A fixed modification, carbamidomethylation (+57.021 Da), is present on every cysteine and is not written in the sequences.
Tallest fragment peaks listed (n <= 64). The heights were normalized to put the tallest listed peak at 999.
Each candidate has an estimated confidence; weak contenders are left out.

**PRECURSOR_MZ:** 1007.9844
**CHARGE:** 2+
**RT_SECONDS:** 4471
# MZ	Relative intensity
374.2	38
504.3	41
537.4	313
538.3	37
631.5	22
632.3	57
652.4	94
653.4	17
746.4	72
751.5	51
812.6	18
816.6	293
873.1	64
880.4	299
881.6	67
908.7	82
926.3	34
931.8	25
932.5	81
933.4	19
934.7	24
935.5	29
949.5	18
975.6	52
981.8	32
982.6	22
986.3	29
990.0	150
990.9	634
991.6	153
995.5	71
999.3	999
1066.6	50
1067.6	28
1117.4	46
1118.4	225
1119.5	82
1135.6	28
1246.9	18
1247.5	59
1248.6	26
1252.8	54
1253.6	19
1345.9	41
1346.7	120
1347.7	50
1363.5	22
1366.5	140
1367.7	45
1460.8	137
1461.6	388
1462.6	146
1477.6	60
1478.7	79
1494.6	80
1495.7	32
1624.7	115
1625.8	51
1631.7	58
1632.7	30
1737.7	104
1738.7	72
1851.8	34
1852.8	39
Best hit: QAAIHQNWADEVDYLNK (near certain, 99%)
Mods: none; Calculated mass: 2013.9545 Da; Precursor error: -0.1 ppm; Intensity explained: 80%; Bond coverage: 13 of 16; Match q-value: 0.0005; From protein: S-adenosylmethionine decarboxylase proenzyme (SPE2, P21182); Measured neutral mass: 2013.954 Da
Fragment assignments:
ion	m/z
y(3)+	374.2
y(4)+	537.4
y(5)+	652.4
y(6)+	751.5
y(7)+	880.4
y(8)+	995.5
y(9)+	1066.6
y(10)+	1252.8
y(11)+	1366.5
y(12)+	1494.6
y(13)+	1631.7
y(13)++	816.6
y(14)++	873.1
y(15)++	908.7
b(8)+	949.5
b(10)+	1135.6
b(12)+	1363.5
b(13)+	1478.7
y(12)-NH3+	1477.6
b(5)-NH3+	504.3
b(6)-H2O+	631.5
b(6)-NH3+	632.3
b(7)-NH3+	746.4
b(8)-NH3+	932.5
b(10)-NH3+	1118.4
b(11)-NH3+	1247.5
b(12)-NH3+	1346.7
b(13)-H2O+	1460.8
b(13)-NH3+	1461.6
b(14)-NH3+	1624.7
b(15)-NH3+	1737.7
b(16)-NH3+	1851.8
precursor-H2O++	999.3
y(4)+ isotope	538.3
y(5)+ isotope	653.4
y(7)+ isotope	881.6
b(8)-NH3+ isotope	933.4
y(9)+ isotope	1067.6
b(10)-NH3+ isotope	1119.5
b(11)-NH3+ isotope	1248.6
y(10)+ isotope	1253.6
b(12)-NH3+ isotope	1347.7
y(11)+ isotope	1367.7
b(13)-NH3+ isotope	1462.6
y(12)+ isotope	1495.7
b(14)-NH3+ isotope	1625.8
y(13)+ isotope	1632.7
b(15)-NH3+ isotope	1738.7
b(16)-NH3+ isotope	1852.8

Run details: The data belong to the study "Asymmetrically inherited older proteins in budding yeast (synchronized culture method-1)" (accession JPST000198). Taxonomy: Saccharomyces cerevisiae. Sample details: material: daughter cells; treatment: alpha-factor synchronization; time: one cell cycle after G1 release; fraction: fraction 5. Digestion of the proteins employed trypsin. These spectra were measured on LTQ Orbitrap. Fragment masses are of low resolution, good to about 0.5 m/z.